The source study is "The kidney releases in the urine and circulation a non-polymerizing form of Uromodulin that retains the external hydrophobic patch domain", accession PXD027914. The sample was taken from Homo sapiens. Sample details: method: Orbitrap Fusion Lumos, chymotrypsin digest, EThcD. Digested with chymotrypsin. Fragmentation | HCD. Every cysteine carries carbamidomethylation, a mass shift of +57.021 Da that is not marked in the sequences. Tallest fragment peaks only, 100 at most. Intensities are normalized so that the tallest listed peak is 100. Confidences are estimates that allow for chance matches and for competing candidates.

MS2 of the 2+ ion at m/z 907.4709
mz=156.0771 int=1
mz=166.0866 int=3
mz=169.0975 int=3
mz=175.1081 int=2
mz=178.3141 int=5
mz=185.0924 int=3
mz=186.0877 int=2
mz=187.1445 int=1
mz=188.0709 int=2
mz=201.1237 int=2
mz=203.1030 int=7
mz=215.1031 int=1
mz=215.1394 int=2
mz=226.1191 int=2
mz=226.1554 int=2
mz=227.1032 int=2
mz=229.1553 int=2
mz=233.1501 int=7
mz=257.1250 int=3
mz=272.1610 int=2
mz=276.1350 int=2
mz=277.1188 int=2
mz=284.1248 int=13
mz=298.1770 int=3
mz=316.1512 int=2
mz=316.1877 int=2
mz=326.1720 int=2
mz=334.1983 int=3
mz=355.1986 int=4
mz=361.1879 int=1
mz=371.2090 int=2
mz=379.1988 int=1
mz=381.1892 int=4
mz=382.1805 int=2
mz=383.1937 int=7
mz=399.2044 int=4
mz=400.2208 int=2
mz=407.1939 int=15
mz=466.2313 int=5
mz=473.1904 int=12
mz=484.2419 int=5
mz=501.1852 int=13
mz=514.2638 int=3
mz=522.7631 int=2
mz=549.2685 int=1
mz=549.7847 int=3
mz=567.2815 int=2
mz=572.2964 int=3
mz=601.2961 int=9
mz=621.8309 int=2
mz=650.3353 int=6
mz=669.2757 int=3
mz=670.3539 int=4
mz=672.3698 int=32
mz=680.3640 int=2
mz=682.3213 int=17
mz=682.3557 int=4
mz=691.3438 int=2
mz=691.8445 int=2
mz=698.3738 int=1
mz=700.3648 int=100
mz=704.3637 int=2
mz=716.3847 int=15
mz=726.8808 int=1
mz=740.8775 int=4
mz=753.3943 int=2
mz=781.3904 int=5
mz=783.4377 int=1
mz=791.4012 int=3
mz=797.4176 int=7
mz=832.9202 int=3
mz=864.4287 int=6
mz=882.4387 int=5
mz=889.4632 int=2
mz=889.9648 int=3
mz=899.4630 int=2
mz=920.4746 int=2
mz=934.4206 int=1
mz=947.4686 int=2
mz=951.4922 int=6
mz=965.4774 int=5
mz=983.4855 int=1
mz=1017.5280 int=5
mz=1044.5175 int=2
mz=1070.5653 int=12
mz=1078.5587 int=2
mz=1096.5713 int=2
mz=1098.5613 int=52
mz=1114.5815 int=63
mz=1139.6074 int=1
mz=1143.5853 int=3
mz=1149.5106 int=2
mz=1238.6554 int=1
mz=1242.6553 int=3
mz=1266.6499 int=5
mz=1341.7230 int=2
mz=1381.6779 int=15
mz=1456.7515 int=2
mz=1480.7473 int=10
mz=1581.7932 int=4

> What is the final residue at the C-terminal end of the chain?
Leucine or isoleucine (L/I)

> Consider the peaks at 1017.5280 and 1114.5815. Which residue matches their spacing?
Here the gap is 97.0535, a match for proline (P) with its residue mass of 97.0528.

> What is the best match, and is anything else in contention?
RDLESVPPGFPAN(deam)VTTL [0.99]

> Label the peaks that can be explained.
ion	m/z
int PA	169.0975
int TT-CO	175.1081
int TT-H2O	185.0924
int VT	201.1237
int TT	203.1030
int N(deam)V	215.1031
y2-H2O	215.1394
y2	233.1501
int PAN(deam)	284.1248
int ESV	316.1512
y3-H2O	316.1877
y3	334.1983
int PAN(deam)V	383.1937
int PPGF	399.2044
int PAN(deam)VT	484.2419
b4	514.2638
b10 2+	549.7847
b5	601.2961
a6	672.3698
b6-H2O	682.3557
b13 2+	691.3438
b13 2+ 13C	691.8445
y7-H2O	698.3738
b6	700.3648
y7	716.3847
b14 2+	740.8775
b15 2+	791.4012
b7	797.4176
b16-H2O 2+	832.9202
y9	920.4746
b9	951.4922
y10	1017.5280
a10	1070.5653
y11-H2O	1096.5713
b10	1098.5613
y11	1114.5815
a12	1238.6554
b12	1266.6499
b13	1381.6779
b14	1480.7473
b15	1581.7932

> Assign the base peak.
m/z 700.3648 is b6: the first 6 residues (RDLESV), charge 1+.

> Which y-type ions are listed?
y2, y3, y7, y9, y10 and y11.

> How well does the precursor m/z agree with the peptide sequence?
That is an error of +0.8 ppm, since the calculated m/z is 907.4702.

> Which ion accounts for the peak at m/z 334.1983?
m/z 334.1983 = y3; the last 3 residues (TTL), charge 1+.